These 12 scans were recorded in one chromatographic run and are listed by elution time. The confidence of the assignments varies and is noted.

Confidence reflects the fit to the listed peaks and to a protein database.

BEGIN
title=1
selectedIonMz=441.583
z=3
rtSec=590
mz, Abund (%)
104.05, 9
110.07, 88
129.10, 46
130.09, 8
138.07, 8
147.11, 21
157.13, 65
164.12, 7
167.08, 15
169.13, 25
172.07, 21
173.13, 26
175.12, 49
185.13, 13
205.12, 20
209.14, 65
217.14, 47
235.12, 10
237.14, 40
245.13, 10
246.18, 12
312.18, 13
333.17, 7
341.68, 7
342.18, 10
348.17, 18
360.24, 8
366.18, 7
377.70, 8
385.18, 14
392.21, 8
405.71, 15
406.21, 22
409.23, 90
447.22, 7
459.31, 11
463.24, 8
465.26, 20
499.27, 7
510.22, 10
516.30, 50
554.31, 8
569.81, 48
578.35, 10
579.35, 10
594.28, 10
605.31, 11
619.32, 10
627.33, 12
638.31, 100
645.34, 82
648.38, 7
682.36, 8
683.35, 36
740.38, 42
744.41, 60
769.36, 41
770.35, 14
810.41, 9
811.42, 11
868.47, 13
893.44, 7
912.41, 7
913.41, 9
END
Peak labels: y1 +K = 147.11 | y2 +V = 246.18 | y6 = 740.38 | y7 +K = 868.47 | y10 2+ +GNV = 569.81 | b2 +AI = 185.13 | y1-H2O = 129.10 | y1-NH3 = 130.09 | a2 = 157.13 | internal-PHMEV = 594.28 | immonium M = 104.05 | immonium H = 110.07
Sequence: AIGNVKPHMEVK 90%
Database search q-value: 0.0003; Protein match: Small ribosomal subunit protein uS7 (rpsG, A0A4P6HMJ3); Order not fixed by the main ion series: A1-I2, G3-V5, P7-E10

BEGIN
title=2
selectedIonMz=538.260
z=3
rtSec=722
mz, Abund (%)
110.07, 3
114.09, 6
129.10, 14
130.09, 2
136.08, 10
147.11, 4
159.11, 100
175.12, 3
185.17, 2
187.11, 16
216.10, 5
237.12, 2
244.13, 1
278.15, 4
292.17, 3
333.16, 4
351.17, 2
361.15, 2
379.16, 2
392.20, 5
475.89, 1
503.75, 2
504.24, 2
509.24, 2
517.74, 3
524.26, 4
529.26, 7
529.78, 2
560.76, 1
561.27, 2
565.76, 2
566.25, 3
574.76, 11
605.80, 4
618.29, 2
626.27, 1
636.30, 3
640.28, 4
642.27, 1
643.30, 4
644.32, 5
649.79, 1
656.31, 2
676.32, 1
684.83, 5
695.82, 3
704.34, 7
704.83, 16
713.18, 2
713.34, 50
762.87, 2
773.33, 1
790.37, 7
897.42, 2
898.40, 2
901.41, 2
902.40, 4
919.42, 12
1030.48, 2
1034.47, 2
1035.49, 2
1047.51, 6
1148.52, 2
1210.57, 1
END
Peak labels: y1 +K = 147.11 | y2 +M = 278.15 | y3 +N = 392.20 | y4 +H = 529.26 | y5 +N = 643.30 | y6 +F = 790.37 | y7 +E = 919.42 | y8 +K = 1047.51 | y8 2+ = 524.26 | y9 +Y = 1210.57 | y9 2+ = 605.80 | y10 2+ +T = 656.31 | y11 2+ +G = 684.83 | y12 2+ +G = 713.34 | y12 3+ = 475.89 | y13 2+ +V = 762.87 | b2 +SV = 187.11 | b3 +G = 244.13 | y1-H2O = 129.10 | y1-NH3 = 130.09 | y5-NH3 = 626.27 | y7-H2O = 901.41 | y7-NH3 = 902.40 | y8-NH3 = 1030.48 | y11-NH3 2+ = 676.32 | y12-H2O 2+ = 704.34 | y12-NH3 2+ = 704.83 | a2 = 159.11 | internal-GGT = 216.10 | internal-YK = 292.17 | internal-GGTY = 379.16 | immonium H = 110.07 | immonium Y = 136.08
Sequence: SVGGTYKEFNHNMK with an M+1 precursor 99%
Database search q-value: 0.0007; Protein match: HD family phosphohydrolase (C3Y92_00340, A0A4P6HF39); Order not fixed by the main ion series: none

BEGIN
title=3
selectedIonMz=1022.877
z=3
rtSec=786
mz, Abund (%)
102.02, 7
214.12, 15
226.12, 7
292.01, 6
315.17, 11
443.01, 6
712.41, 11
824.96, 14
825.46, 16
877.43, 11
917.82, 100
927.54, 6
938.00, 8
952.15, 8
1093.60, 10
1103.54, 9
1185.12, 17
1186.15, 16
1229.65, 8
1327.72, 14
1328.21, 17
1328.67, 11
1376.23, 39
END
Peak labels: y10 = 927.54 | y15 2+ = 712.41 | y17 2+ +PQ = 824.96 | y19 2+ +PE = 938.00 | y25 2+ = 1185.12 | y28 2+ +PTS = 1327.72 | y29 2+ +P = 1376.23 | b3 +AAA = 214.12 | b4 +T = 315.17 | y17 2+ 13C = 825.46
Sequence: AAATPPTSPSPAAAPEPQPAKAEAPAKAEAAAK with an M+1 precursor 60%

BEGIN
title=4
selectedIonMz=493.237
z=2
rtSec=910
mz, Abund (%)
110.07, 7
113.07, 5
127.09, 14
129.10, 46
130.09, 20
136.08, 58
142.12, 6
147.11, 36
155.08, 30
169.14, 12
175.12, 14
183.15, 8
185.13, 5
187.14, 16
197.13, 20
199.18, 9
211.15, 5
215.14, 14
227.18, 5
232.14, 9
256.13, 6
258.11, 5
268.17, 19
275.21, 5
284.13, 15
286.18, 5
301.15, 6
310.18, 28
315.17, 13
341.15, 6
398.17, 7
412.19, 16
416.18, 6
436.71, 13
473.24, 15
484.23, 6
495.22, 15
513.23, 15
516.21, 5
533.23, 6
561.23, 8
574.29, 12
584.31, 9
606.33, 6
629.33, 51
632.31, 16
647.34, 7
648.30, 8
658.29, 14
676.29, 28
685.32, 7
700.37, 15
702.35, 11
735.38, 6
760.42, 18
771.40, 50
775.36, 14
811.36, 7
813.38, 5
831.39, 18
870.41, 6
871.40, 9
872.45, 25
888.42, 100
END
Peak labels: y1 +K = 147.11 | y2 +Y = 310.18 | y3 +Y = 473.24 | y4 +T = 574.29 | y5 +Q = 702.35 | y6 +E = 831.39 | y7 +G = 888.42 | b2 +PG = 155.08 | b3 +E = 284.13 | b4 +Q = 412.19 | b5 +T = 513.23 | b6 +Y = 676.29 | y1-H2O = 129.10 | y1-NH3 = 130.09 | y5-NH3 = 685.32 | y6-H2O = 813.38 | y7-H2O = 870.41 | y7-NH3 = 871.40 | b5-H2O = 495.22 | b6-H2O = 658.29 | a2 = 127.09 | a3 = 256.13 | a6 = 648.30 | precursor-H2O 2+ = 484.23 | internal-EQ = 258.11 | internal-GEQT = 416.18 | immonium Y = 136.08
Sequence: PGEQTYYK 99%
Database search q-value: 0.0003; Protein match: succinate dehydrogenase (C3Y92_04765, A0A4P6HHJ3); Order not fixed by the main ion series: none

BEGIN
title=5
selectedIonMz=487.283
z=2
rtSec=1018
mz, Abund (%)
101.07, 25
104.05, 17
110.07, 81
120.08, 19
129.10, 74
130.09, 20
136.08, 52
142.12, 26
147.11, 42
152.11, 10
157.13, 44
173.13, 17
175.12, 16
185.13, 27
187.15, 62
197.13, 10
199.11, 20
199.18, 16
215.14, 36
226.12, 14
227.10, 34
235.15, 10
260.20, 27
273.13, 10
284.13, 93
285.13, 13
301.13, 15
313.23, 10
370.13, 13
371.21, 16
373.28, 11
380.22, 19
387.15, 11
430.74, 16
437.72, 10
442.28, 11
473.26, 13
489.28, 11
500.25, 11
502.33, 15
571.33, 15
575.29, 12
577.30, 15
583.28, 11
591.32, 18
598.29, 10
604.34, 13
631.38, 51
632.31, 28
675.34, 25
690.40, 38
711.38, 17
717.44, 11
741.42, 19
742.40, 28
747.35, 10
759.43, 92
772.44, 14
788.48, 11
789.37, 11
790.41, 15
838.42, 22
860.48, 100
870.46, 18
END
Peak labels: y1 +K = 147.11 | y2 +L = 260.20 | y3 +I = 373.28 | y4 +E = 502.33 | y5 +E = 631.38 | y6 +Q = 759.43 | y7 +T = 860.48 | y7 2+ = 430.74 | b2 +LT = 215.14 | y1-H2O = 129.10 | y1-NH3 = 130.09 | y6-H2O = 741.42 | y6-NH3 = 742.40 | y6-H2O 2+ = 371.21 | b2-H2O = 197.13 | b5-H2O = 583.28 | a2 = 187.15 | internal-QEE = 387.15 | immonium Q = 101.07
Sequence: LTQEEILK 99%
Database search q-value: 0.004; Protein match: Uncharacterized protein (C3Y92_10175, A0A4V0YQV0); Order not fixed by the main ion series: none

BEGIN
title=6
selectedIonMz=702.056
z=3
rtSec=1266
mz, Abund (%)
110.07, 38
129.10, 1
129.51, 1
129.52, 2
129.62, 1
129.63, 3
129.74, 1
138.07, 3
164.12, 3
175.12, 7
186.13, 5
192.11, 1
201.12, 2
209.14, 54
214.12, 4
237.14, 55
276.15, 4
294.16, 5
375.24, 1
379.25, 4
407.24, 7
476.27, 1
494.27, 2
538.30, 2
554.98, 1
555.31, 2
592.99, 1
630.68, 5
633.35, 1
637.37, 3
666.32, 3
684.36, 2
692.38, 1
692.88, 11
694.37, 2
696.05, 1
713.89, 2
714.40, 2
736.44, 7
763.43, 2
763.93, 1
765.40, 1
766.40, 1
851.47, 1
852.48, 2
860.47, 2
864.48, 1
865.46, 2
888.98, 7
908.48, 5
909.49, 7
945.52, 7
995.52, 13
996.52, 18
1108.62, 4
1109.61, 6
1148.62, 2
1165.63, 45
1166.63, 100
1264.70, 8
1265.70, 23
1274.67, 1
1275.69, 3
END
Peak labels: y1 +R = 175.12 | y13 2+ = 713.89 | y14 2+ +V = 763.43 | y16 2+ +GH = 860.47 | y17 2+ +G = 888.98 | y17 3+ = 592.99 | y18 2+ +L = 945.52 | b2 +NV = 214.12 | b18 2+ = 908.48 | y16-H2O 2+ = 851.47 | a2 = 186.13 | precursor-NH3 3+ = 696.05 | immonium H = 110.07 | y13 2+ 13C = 714.40
Sequence: NVLGGHVNQAGSLVTPDRLR with an M+1 precursor 85%
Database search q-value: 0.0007; Protein match: Alanine--tRNA ligase (alaS, A0A4P6HHZ8); Order not fixed by the main ion series: N1-V2, G5-H6, N8-R18

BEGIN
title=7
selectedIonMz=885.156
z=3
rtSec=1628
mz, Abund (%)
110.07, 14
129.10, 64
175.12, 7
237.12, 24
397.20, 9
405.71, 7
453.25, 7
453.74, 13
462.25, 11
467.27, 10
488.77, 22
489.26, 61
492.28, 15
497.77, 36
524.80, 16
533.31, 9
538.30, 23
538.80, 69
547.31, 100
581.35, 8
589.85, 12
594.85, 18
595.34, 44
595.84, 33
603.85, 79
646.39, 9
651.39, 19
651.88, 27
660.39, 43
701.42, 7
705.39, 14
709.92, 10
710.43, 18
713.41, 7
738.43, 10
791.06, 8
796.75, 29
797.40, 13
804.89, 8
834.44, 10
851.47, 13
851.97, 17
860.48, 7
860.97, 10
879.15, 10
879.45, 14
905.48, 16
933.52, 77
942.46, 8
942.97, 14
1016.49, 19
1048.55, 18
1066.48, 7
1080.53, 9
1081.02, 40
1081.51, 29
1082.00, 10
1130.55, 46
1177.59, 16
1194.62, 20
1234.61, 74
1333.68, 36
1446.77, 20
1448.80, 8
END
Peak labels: y1 +R = 175.12 | y8 = 933.52 | y8 2+ = 467.27 | y9 +D = 1048.55 | y10 +E = 1177.59 | y11 +G = 1234.61 | y12 +V = 1333.68 | y13 +L = 1446.77 | b7 2+ = 405.71 | b8 2+ +L = 462.25 | b9 2+ +A = 497.77 | b10 2+ +V = 547.31 | b11 2+ +I = 603.85 | b12 2+ +L = 660.39 | b13 2+ +V = 709.92 | b14 2+ +G = 738.43 | b16 2+ +ED = 860.48 | y4-NH3 = 533.31 | b7-NH3 2+ = 397.20 | b8-H2O = 905.48 | b8-H2O 2+ = 453.25 | b8-NH3 2+ = 453.74 | b9-H2O 2+ = 488.77 | b9-NH3 2+ = 489.26 | b10-H2O 2+ = 538.30 | b10-NH3 2+ = 538.80 | b11-H2O 2+ = 594.85 | b11-NH3 2+ = 595.34 | b12-H2O 2+ = 651.39 | b12-NH3 2+ = 651.88 | b13-NH3 2+ = 701.42 | b16-H2O 2+ = 851.47 | b16-NH3 2+ = 851.97 | precursor-NH3 3+ = 879.15 | immonium H = 110.07
Sequence: QHGRPPHLAVILVGEDPASQIYVR with an M+1 precursor 90%
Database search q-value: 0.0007; Protein match: Bifunctional protein FolD (folD, A0A4P6HHD9); Order not fixed by the main ion series: Q1-H7, P17-V23

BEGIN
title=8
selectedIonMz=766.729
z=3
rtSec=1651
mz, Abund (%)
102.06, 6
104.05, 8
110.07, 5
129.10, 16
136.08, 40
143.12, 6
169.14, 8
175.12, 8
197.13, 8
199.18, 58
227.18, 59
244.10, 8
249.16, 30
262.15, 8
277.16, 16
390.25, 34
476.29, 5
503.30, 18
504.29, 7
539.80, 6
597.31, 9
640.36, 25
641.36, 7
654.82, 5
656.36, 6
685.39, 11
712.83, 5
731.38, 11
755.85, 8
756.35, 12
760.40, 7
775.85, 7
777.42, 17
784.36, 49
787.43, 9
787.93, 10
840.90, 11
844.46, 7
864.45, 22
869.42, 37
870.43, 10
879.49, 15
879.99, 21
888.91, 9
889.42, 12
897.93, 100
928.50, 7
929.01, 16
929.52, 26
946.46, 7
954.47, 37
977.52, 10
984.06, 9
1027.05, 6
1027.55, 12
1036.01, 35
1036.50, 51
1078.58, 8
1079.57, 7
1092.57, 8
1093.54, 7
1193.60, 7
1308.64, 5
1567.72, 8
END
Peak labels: y1 +R = 175.12 | y2 +S = 262.15 | y4 +LQ = 503.30 | y5 +H = 640.36 | y6 +H = 777.42 | y7 +S = 864.45 | y8 +L = 977.52 | y9 +T = 1078.58 | y9 2+ = 539.80 | y10 +D = 1193.60 | y10 2+ = 597.31 | y11 +D = 1308.64 | y11 2+ = 654.82 | y13 2+ +SD = 755.85 | y14 +G = 1567.72 | y14 2+ = 784.36 | y15 2+ +L = 840.90 | y16 2+ +G = 869.42 | y19 2+ +YLG = 1036.01 | b2 +II = 227.18 | b3 +Y = 390.25 | y14-NH3 2+ = 775.85 | y17-H2O 2+ = 888.91 | y17-NH3 2+ = 889.42 | a2 = 199.18 | precursor-H2O 3+ = 760.40 | internal-IY-CO = 249.16 | internal-IY = 277.16 | immonium H = 110.07 | immonium Y = 136.08 | y13 2+ 13C = 756.35 | y19 2+ 13C = 1036.50
Sequence: IIYLGGLGSDDDTLSHHLQSR with an M+1 precursor 99%
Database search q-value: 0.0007; Protein match: DUF2867 domain-containing protein (C3Y92_16105, A0A4P6HR32); Order not fixed by the main ion series: L4-G5, S9-D10, L18-Q19

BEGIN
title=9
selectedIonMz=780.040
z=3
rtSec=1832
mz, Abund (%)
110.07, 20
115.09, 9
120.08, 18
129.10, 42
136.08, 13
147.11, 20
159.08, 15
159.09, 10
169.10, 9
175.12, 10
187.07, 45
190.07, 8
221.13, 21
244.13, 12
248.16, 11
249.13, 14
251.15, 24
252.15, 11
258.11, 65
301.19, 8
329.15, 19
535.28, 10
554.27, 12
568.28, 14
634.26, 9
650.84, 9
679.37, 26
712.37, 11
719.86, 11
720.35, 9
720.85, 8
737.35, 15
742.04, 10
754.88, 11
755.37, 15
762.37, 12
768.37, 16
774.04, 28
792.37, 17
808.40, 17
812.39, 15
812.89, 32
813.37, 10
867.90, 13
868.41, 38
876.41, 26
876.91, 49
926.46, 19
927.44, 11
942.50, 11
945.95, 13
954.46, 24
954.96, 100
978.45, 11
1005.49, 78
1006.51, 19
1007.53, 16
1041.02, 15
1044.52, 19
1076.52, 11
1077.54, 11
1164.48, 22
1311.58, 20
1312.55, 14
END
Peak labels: y1 +K = 147.11 | y2 +T = 248.16 | y5 +DAT = 535.28 | y7 +AM = 737.35 | y8 +A = 808.40 | y10 +AK = 1007.53 | y15 2+ = 754.88 | y16 2+ +D = 812.39 | y17 2+ +Q = 876.41 | y19 2+ +GV = 954.46 | b2 +GE = 187.07 | b3 +A = 258.11 | b4 +A = 329.15 | y1-H2O = 129.10 | y17-NH3 2+ = 867.90 | y19-NH3 2+ = 945.95 | b7-H2O = 568.28 | b14-H2O = 1312.55 | b17-NH3 2+ = 792.37 | a2 = 159.08 | precursor-NH3 3+ = 774.04 | internal-AAT = 244.13 | internal-TAK = 301.19 | y17 2+ 13C = 876.91 | y19 2+ 13C = 954.96
Sequence: GEAATGVQDAAEETAKAAMDATTK with an M+1 precursor 55% or GEAATGVQ(deam)DAAEETAKAAMDATTK 40%
Protein match: Chemotaxis protein (C3Y92_12585, A0A4P6HLF4)

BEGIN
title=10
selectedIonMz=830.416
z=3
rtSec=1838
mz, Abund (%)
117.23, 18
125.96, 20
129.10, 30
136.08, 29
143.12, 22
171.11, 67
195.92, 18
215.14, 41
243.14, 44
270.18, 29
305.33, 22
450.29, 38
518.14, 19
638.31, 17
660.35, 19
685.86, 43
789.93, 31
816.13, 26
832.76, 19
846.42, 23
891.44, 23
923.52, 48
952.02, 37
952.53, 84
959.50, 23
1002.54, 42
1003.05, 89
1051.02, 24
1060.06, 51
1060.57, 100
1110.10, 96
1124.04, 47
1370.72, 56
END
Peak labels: y6 = 660.35 | y7 +W = 846.42 | y8 +L = 959.50 | y12 = 1370.72 | y12 2+ = 685.86 | b2 +IE = 243.14 | a2 = 215.14
Sequence: IESDSMGDIAVPADKLWGAQTQR with an M+1 precursor 60%

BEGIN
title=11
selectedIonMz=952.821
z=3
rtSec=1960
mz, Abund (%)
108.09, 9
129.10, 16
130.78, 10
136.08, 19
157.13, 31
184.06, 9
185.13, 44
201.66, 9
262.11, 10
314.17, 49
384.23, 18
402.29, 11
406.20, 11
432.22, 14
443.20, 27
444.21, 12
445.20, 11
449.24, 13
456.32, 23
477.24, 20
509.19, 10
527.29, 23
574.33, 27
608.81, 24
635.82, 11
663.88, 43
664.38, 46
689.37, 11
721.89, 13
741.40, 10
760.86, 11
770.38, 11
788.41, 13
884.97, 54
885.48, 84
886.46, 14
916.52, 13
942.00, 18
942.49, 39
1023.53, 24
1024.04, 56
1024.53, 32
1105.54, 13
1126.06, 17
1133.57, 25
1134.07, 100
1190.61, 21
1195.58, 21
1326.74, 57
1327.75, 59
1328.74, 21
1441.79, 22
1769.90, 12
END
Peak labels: y3 +KVR = 402.29 | y5 +GD = 574.33 | y6 +D = 689.37 | y7 +V = 788.41 | y8 +K = 916.52 | y12 = 1326.74 | y12 2+ = 663.88 | y13 +D = 1441.79 | y16 2+ +PMV = 884.97 | y17 2+ +N = 942.00 | y18 2+ +Y = 1023.53 | y20 2+ +GY = 1133.57 | b2 +AL = 185.13 | b3 +E = 314.17 | b4 +Y = 477.24 | a2 = 157.13 | a4 = 449.24 | internal-PMVD = 443.20 | immonium Y = 136.08 | y12 2+ 13C = 664.38 | y16 2+ 13C = 885.48 | y17 2+ 13C = 942.49 | y20 2+ 13C = 1134.07 | y12 13C = 1327.75
Sequence: ALEYLGYYNPMVDPAEIKVDGDKVR with an M+1 precursor 90% or ALEYLGYYN(deam)PMVDPAEIKVDGDKVR 5%
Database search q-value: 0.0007; Protein match: Small ribosomal subunit protein bS16 (rpsP, A0A4P6HKZ3); Order not fixed by the main ion series: A1-L2, G6-Y7, P10-V12, P14-I17, G21-D22, K23-R25

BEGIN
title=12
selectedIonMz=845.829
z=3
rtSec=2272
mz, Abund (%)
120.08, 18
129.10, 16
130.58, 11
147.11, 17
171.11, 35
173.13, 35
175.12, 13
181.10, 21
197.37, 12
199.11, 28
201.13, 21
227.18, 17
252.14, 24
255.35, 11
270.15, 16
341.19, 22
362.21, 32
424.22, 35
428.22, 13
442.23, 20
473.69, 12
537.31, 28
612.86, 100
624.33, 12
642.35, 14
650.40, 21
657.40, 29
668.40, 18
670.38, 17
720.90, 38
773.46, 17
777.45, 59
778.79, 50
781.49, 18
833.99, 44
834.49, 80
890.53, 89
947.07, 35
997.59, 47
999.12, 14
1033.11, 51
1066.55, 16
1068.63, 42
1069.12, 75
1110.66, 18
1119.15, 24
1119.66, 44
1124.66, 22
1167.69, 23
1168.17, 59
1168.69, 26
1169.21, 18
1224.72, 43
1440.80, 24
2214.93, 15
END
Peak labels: y1 +K = 147.11 | y3 +SQ = 362.21 | y6 +PVV = 657.40 | y11 = 1224.72 | y11 2+ = 612.86 | y12 2+ +D = 670.38 | y13 +T = 1440.80 | y13 2+ = 720.90 | y14 2+ +I = 777.45 | y15 2+ +L = 833.99 | y16 2+ +L = 890.53 | y17 2+ +I = 947.07 | y18 2+ +T = 997.59 | y19 2+ +A = 1033.11 | y20 2+ +A = 1068.63 | y21 2+ +T = 1119.15 | y22 2+ +P = 1167.69 | y22 3+ = 778.79 | b2 +LS = 201.13 | b7 = 642.35 | y1-H2O = 129.10 | y21-NH3 2+ = 1110.66 | a2 = 173.13 | internal-PT-CO = 171.11 | internal-PT-H2O = 181.10 | internal-PT = 199.11 | internal-IL = 227.18 | internal-PTA-H2O = 252.14 | internal-PTA = 270.15 | internal-PTAA = 341.19 | internal-PTAAT = 442.23 | y15 2+ 13C = 834.49 | y20 2+ 13C = 1069.12 | y21 2+ 13C = 1119.66
Sequence: LSPTAATILLITDPNSRIPVVSQK with an M+1 precursor 99%
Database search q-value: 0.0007; Protein match: Cell shape-determining protein MreC (mreC, A0A4P6I4V6); Order not fixed by the main ion series: L1-S2, P14-I18, P19-V21, S22-Q23

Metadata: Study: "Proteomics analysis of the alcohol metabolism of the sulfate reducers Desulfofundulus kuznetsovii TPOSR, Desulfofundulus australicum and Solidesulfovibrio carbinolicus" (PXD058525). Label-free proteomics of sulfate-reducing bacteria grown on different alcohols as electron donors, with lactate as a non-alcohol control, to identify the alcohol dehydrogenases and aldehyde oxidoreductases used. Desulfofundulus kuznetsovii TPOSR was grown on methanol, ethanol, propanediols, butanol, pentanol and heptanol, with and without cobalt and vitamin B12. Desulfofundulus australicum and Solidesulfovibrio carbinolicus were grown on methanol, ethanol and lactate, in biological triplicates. Sample conditions: material: cells; genotype: wild type; treatment: electron donor: ethanol; dose: 20 mM; medium: sulfate basal medium with cobalt and vitamin B12; time: mid-exponential phase. Digestion: trypsin. Instrument: Orbitrap Exploris 480, HCD.